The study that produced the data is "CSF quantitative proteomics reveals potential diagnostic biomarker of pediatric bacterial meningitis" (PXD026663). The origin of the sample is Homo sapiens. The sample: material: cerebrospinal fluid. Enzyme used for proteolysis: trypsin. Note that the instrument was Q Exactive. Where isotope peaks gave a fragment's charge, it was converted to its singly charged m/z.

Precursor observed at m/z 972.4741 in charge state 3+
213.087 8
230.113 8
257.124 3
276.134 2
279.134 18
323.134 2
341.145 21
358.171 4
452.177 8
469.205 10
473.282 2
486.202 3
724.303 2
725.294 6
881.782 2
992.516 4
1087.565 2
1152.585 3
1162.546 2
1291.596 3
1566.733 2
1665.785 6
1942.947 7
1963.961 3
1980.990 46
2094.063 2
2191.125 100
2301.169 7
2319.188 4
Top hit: C[+39.9949]LPDQQPIPTETFQVADRHPEVAQR, doubtful, 35%
Observed mass: 2914.400 Da
Marked peaks: 213.09 PD internal; 257.12 QQ internal; 276.13 FQ internal; 341.15 PDQ internal; 469.21 PDQQ internal; 473.28 y4; 725.29 b6; 1087.57 y19-NH3^2; 1963.96 y17-NH3; 1980.99 y17; 2094.06 y18; 2191.13 y19; 2301.17 y20-H2O; 2319.19 y20